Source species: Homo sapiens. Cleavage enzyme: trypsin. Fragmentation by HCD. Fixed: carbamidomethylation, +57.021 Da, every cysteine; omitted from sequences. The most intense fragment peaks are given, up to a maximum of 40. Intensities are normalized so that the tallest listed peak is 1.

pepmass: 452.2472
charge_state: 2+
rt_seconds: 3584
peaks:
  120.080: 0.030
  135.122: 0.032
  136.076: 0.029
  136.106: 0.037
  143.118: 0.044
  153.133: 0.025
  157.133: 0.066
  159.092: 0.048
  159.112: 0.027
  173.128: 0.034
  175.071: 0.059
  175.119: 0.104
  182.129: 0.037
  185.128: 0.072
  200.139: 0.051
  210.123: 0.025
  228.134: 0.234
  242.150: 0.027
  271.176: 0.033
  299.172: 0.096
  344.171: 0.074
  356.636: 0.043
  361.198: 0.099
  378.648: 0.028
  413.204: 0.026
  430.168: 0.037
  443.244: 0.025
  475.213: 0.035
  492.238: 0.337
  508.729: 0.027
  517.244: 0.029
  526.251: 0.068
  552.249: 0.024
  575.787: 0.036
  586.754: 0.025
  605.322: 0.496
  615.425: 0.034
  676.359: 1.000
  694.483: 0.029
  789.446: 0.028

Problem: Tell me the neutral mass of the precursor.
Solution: Taking the proton mass 1.00728 off the m/z and then multiplying by 2 gives 902.480 Da.

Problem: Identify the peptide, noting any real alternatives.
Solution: GGIALMWR [secure, 99%]

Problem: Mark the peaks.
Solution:
y1: 175.12
y2: 361.20
y3: 492.24
y4: 605.32
y5: 676.36
y6: 789.45
b3: 228.13
b4: 299.17
y2-17: 344.17
y3-17: 475.21
b3-18: 210.12
a3: 200.14
a4: 271.18
p-18^2: 443.24
internal IA-28: 157.13
internal IA: 185.13
internal GIA: 242.15
imm W: 159.09

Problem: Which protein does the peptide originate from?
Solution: 6-phosphogluconate dehydrogenase, decarboxylating (PGD, P52209), residues 356 to 363.

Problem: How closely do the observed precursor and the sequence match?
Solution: By calculation the m/z is 452.2471, which means an error of +0.2 ppm.

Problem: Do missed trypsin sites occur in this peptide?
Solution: No missed sites.

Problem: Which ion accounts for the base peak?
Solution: m/z 676.359, ion y5, the last 5 residues (ALMWR), charge 1+.